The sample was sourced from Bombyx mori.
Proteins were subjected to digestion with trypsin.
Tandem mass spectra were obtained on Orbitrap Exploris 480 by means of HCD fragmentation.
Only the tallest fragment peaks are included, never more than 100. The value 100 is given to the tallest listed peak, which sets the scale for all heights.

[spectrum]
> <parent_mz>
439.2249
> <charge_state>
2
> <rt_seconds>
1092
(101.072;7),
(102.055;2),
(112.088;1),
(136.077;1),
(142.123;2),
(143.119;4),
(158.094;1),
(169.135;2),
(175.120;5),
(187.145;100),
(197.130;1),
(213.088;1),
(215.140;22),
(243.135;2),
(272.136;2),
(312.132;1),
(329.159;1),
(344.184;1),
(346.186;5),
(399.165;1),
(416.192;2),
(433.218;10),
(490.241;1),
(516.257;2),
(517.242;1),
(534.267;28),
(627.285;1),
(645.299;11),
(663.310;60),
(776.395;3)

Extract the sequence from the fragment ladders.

The precursor at m/z 439.2249 with charge 2+ has a neutral mass of 876.435 Da.

y ladder, starting at 19.018 for water plus a proton, read from the C-terminus:
y1 175.120: +156.102 = R
y3 346.186: +171.066 = possibly G + N (order not shown)
y4 433.218: +87.032 = S
y5 534.267: +101.049 = T
y6 663.310: +129.043 = E
y7 776.395: +113.085 = L/I
Subtract the last y ion from the whole peptide (MH+): 101.05 = T

Beginning at a proton (1.007), read the b ions from the N-terminus:
b2 215.140: +214.133 = possibly L/I + T (order not shown)
b3 344.184: +129.044 = E

The steps fix TLETS[171.066 Da]R, where a mass stands for residues that they leave open. Each L may be isoleucine.

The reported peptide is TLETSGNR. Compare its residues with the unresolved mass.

171.066 = GN (calculated 171.064)
Total: 876.430 Da calculated, 876.435 Da from the precursor.

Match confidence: very strong, 98%
Labelled peaks:
102.055  imm(E)
112.088  imm(R-NH3)
158.094  y1-NH3+
175.120  y1+
187.145  a2+
197.130  b2-H2O+
215.140  b2+
243.135  internal-LE
272.136  y2-NH3+
329.159  y3-NH3+
344.184  b3+
346.186  y3+
416.192  y4-NH3+
433.218  y4+
516.257  y5-H2O+
517.242  y5-NH3+
534.267  y5+
645.299  y6-H2O+
663.310  y6+
776.395  y7+